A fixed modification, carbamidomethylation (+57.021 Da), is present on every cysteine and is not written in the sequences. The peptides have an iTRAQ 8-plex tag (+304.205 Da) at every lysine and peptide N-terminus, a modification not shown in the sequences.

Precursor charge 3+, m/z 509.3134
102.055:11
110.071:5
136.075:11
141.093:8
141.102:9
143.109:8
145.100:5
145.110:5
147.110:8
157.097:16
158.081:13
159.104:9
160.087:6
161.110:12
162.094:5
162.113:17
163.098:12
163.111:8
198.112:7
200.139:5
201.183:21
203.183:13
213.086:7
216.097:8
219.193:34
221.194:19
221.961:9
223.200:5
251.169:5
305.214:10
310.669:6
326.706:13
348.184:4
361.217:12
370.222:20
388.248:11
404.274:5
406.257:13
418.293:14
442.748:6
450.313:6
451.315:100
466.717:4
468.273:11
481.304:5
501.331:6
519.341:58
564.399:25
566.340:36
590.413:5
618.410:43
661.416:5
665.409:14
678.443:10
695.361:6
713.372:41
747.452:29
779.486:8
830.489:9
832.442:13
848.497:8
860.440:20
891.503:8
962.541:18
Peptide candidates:
  TLVETNIK, 99%
Observed mass: 1524.918 Da
Order not fixed by the main ion series: none
Labelled peaks: imm. E (102.055) | tag ion (305.214) | b1 (406.257) | y1 (451.315) | b2-H2O (501.331) | b2 (519.341) | y2 (564.399) | a3 (590.413) | b3 (618.410) | y3-NH3 (661.416) | y3 (678.443) | b4 (747.452) | y4 (779.486) | b5-H2O (830.489) | b5 (848.497) | y5-NH3 (891.503) | b6 (962.541)

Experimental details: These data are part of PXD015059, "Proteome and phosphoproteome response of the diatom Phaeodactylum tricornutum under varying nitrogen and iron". The sample under study is from Phaeodactylum tricornutum. Trypsin digestion, iTRAQ 8-plex labelling, fractionation, IMAC phosphopeptide enrichment for phospho runs, LC-MS/MS on LTQ Orbitrap Velos or Velos Pro. Experimental condition: material: cells; fraction: fraction 4. Spectra from LTQ Orbitrap Velos.